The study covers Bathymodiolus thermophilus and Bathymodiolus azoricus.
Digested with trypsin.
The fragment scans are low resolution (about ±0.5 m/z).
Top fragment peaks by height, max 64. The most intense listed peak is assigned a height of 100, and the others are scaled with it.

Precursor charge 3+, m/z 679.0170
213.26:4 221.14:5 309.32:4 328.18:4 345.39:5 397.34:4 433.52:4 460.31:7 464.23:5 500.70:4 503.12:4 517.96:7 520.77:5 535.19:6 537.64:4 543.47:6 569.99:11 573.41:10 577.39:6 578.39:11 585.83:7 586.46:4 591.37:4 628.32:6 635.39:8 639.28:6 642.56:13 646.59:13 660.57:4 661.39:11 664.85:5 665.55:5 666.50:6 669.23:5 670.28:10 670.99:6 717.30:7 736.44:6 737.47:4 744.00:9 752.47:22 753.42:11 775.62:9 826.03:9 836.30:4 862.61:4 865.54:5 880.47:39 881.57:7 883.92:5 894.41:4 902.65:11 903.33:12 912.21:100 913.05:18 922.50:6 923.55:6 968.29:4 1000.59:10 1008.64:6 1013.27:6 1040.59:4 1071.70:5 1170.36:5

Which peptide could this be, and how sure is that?
VIGDTGDKVDIGLSDNAFAK (confidence 0.99)

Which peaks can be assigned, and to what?
ion	m/z
y6	665.55
y7 +S	752.47
y8 +L	865.54
y9 +G	922.50
y15 2+	775.62
y16 2+ +T	826.03
y18 2+ +GD	912.21
b2 +VI	213.26
b6	543.47
b10	1000.59
b13 2+ +IGL	642.56
y18-H2O 2+ or y18-NH3 2+	903.33
y7 isotope	753.42

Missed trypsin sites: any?
No cut occurred after K8, so the count is 1.

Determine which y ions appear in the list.
y6, y7, y8, y9, y15, y16 and y18.

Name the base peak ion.
m/z 912.21 is assigned as y18 2+, that is, the last 18 residues (GDTGDKVDIGLSDNAFAK), charge 2+.

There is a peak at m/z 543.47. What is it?
The ion observed at m/z 543.47 is b6. It represents the first 6 residues (VIGDTG), charge 1+.